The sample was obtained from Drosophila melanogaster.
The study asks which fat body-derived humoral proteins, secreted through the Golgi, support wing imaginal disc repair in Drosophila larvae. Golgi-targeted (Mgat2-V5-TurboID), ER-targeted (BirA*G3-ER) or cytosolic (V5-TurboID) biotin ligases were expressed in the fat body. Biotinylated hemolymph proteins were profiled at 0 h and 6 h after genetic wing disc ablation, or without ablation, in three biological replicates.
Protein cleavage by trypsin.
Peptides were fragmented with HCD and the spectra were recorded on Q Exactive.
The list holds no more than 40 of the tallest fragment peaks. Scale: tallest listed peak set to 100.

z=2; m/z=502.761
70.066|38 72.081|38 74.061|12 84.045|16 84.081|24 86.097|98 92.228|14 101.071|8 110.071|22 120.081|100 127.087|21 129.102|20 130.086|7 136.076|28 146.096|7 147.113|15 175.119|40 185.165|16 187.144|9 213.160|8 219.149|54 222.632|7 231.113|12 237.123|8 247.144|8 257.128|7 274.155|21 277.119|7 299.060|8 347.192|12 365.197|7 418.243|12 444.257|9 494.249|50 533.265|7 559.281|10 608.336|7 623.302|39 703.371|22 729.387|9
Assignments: no ion series assigned
Hits: no reliable match